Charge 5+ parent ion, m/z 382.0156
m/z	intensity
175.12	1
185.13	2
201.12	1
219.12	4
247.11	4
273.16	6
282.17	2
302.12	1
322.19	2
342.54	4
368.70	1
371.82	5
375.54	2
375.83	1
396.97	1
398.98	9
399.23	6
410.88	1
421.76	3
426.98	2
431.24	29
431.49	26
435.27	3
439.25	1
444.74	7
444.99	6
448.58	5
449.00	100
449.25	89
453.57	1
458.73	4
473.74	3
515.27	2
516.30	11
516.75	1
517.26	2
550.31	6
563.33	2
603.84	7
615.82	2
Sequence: LAESRPRPEVAHQLFR
Confidence in the match: good
Modified residues: none | Formula: C84H136N28O23 | Calculated monoisotopic mass: 1905.0333 Da | Precursor error: +4.3 ppm | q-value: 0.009 | Protein: Zinc finger and SCAN domain-containing protein 10 (Zscan10, Q3URR7) | Organism: Mus musculus
Identified fragments: 603.84 b11^2; 448.58 b12^3; 435.27 y3; 282.17 y4^2; 322.19 y2; 185.13 b2; 563.33 y4; 175.12 y1

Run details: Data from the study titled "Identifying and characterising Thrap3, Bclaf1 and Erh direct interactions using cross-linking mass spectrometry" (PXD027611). Sample origin: Mus musculus. Recorded for this sample: strain: mouse embryonic stem cells; material: nuclear extract; treatment: DSSO cross-linking; extract: anti-ARID1A immunoprecipitation, high-pH reversed-phase fractionated. Digestion protease: trypsin. Acquisition details: instrument Orbitrap Fusion Lumos, fragmentation CID.